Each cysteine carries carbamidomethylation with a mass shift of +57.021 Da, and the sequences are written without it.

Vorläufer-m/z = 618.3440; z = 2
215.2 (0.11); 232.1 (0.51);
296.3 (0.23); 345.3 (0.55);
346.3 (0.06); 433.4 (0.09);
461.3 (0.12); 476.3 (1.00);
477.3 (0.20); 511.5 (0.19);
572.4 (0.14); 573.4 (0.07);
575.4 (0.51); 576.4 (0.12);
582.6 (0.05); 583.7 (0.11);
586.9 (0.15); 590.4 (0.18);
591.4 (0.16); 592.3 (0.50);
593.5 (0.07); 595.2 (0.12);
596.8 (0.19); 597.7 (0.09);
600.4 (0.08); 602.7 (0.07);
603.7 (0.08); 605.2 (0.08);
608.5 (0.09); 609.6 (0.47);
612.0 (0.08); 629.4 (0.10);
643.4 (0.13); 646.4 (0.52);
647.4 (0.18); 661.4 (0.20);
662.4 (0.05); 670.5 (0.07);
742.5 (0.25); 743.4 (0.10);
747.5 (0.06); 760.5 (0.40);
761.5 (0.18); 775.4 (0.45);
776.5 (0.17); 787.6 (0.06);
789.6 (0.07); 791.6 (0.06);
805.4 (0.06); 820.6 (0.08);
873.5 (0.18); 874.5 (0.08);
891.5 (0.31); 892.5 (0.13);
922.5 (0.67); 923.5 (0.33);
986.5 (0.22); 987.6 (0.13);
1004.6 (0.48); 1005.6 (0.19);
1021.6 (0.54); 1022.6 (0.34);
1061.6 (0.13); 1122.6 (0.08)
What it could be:
- ITVFEAVMLGR (0.99)
Mods: none
Molecular formula: C56H94N14O15S
Error: -0.8 ppm
Bond coverage: 10 of 10
Marked peaks:
232.1 → y2 +GR
345.3 → y3 +L
476.3 → y4 +M
575.4 → y5 +V
646.4 → y6 +A
775.4 → y7 +E
922.5 → y8 +F
1021.6 → y9 +V
511.5 → y9^2+
1122.6 → y10 +T
215.2 → b2 +IT
461.3 → b4 +VF
590.4 → b5 +E
661.4 → b6 +A
760.5 → b7 +V
891.5 → b8 +M
1004.6 → b9 +L
1061.6 → b10 +G
629.4 → y6-17
296.3 → b3-18
572.4 → b5-18
643.4 → b6-18
742.5 → b7-18
873.5 → b8-18
986.5 → b9-18
433.4 → a4
609.6 → parent-18^2+
477.3 → y4 isotope
576.4 → y5 isotope
647.4 → y6 isotope
662.4 → b6 isotope
743.4 → b7-18 isotope
761.5 → b7 isotope
776.5 → y7 isotope
874.5 → b8-18 isotope
892.5 → b8 isotope
923.5 → y8 isotope
987.6 → b9-18 isotope
1005.6 → b9 isotope
1022.6 → y9 isotope

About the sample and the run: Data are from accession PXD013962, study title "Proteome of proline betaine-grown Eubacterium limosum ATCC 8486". organism=Eubacterium limosum. Recorded for this sample: strain: ATCC 8486; material: cells; medium: defined medium with 50 mM proline betaine; treatment: growth substrate proline betaine. The protein sample was treated with trypsin for digestion. Measurements were performed with Orbitrap Fusion as the instrument. Fragment tolerance: 0.5 m/z.